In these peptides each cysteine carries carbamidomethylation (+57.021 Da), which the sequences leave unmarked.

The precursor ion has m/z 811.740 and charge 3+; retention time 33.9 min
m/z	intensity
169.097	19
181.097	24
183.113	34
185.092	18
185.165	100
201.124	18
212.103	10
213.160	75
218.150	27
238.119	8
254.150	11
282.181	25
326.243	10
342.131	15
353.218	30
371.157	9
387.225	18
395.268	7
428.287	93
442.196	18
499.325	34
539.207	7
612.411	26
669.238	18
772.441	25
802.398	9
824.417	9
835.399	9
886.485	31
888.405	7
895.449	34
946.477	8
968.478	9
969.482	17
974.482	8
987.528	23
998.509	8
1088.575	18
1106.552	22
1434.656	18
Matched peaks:
218.150	y2
428.287	y4
499.325	y5
612.411	y6
772.441	y7
886.485	y8
987.528	y9
1088.575	y10
201.124	y2-NH3
282.181	internal LAP
353.218	internal APLA
395.268	internal LAPL
Peptide call: (ac)-DNSLKIISNASCTTNCLAPLAK (probable)
Calculated monoisotopic mass: 2432.2039 Da
Backbone bonds with an ion: 8 of 21
Protein match: Glyceraldehyde-3-phosphate dehydrogenase (GAPDH, P04406)

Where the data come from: The sample material stems from Homo sapiens. Recorded for this sample: run type: fraction series; strain: MHCC97H; material: cells; health: hepatocellular carcinoma; method: Q Exactive, data-dependent LC-MS/MS; fraction: fraction 19. For these spectra the fragmentation method was HCD.